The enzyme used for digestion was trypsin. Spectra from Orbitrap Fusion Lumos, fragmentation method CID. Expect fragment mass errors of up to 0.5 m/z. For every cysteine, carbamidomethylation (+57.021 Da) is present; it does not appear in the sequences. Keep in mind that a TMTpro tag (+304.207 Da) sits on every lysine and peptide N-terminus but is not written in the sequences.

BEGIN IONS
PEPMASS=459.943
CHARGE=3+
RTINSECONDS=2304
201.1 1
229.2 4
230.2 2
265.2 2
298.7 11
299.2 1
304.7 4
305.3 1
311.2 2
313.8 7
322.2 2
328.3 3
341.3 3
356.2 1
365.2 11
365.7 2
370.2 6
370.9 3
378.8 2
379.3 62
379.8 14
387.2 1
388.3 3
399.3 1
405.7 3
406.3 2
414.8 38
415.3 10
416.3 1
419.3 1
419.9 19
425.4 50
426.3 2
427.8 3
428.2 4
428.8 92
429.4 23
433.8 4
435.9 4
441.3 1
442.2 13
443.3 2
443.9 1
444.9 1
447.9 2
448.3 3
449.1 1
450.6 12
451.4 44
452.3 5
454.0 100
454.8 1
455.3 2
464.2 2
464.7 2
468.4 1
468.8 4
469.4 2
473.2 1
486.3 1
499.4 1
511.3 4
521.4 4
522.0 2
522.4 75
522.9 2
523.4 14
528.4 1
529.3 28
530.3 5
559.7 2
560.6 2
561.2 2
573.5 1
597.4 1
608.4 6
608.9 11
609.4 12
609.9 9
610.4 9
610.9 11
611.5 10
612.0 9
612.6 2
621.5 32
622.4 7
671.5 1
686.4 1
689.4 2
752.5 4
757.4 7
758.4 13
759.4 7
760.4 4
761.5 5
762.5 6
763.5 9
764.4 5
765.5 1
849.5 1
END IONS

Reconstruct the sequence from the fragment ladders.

The 3+ precursor ion, m/z 459.943, has neutral mass 1376.807 Da.

y ladder from the C-terminus, baseline water + proton = 19.018:
y1 451.4: +432.4 = K(+304.21)
y2 522.4: +71.0 = A
y3 621.5: +99.1 = V
y4 752.5: +131.0 = M
Last y -> MH+ (whole peptide): 625.3 = a gap that this step does not resolve

b ladder as read from the N-terminus, with a proton (1.007) as the base:
b1 442.2: +441.2 = H with the terminal +304.21
b2 529.3: +87.1 = S
b4 757.4: +228.1 = tentatively D + L/I, or E + V, or M + P, or N + N, order unknown
Between the last b ion and the whole peptide (MH+ - H2O): 602.4 = a gap that this step does not resolve

Joining the ladders at b 529.3 and y 752.5: 97.0 = P

Match = HSPMVAK, mass (calc.) = 1376.810 Da.

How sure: confident
Peak identities:
  454.0 prec-H2O+++
  428.8 b5++
  522.4 y2
  379.3 b4++
  425.4 y5++
  451.4 y1
  621.5 y3
  529.3 b2
  419.9 b5-H2O++
  442.2 b1
  622.4 y3 13C
  757.4 b4
  608.4 b3-H2O
  452.3 y1 13C
  530.3 b2 13C
  468.8 y6++
  511.3 b2-H2O
  752.5 y4
  443.3 b1 13C